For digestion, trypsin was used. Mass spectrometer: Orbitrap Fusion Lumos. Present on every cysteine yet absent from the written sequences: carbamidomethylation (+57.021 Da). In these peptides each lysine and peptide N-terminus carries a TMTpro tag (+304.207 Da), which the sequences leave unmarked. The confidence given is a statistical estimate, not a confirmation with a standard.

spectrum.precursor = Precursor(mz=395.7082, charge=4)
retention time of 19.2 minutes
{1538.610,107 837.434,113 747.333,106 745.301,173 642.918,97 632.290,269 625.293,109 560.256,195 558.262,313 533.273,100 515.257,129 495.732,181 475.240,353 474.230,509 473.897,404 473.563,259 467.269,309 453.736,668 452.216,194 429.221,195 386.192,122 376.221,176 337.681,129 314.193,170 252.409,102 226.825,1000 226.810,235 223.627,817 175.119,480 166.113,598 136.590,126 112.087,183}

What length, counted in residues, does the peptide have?
Residue count: 10.

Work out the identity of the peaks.
175.119: y1
166.113: y2++
223.627: y3++
337.681: y5++
452.216: y7++
495.732: y8++
560.256: y9++
453.736: b5++
314.193: y2-NH3
429.221: y3-NH3
558.262: y4-NH3
386.192: y6-NH3++
112.087: imm(R-NH3)

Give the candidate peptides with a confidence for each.
- RESDNVEDRR (99%)

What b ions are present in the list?
b5.

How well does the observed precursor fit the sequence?
Error +0.1 ppm vs. calculated m/z 395.7081.

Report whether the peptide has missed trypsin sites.
2, after R1 and R9.

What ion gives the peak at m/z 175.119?
Ion: y1. m/z: 175.119. Corresponds to the last residue (R), charge 1+.